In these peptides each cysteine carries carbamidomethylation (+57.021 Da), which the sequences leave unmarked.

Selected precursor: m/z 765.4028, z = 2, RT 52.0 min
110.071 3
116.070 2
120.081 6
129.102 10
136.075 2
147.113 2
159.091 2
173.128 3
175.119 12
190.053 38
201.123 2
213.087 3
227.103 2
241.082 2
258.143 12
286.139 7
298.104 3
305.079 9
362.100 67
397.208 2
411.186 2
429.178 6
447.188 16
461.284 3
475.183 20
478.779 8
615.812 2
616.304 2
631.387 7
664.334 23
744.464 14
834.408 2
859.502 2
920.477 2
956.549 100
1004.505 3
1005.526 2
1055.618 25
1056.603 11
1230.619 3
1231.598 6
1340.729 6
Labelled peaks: y(1) at 175.119, b(1) at 190.053, PD internal at 213.087, b(2)-CH4SO at 241.082, VGT internal at 258.143, DGI internal at 286.139, b(3)-CH4SO at 298.104, b(2) at 305.079, b(3) at 362.100, PDIA internal at 397.208, b(4)-CH4SO at 411.186, a(4) at 447.188, y(4) at 461.284, b(4) at 475.183, y(9)^2+ at 478.779, y(6) at 631.387, y(7) at 744.464, y(8) at 859.502, y(9) at 956.549, b(10)-CH4SO at 1005.526, y(10) at 1055.618
Putative IDs:
1. (ac)-M(ox)DGIVPDIAVGTKR, 99%
PTMs: acetylation on the N-terminus and oxidation on M1 | Monoisotopic mass: 1528.7919 Da | Bonds covered: 10 of 13 | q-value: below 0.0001 | Protein's organism: Homo sapiens | Precursor neutral mass: 1528.791 Da

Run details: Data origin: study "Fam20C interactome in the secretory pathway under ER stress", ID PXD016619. The sample is from Homo sapiens. Experimental condition: strain: HepG2; material: cells; genotype: FLAG-tagged Fam20C overexpression; extract: anti-FLAG immunoprecipitation, in-gel digest. Digestion protease: trypsin. These are HCD spectra acquired on Q Exactive.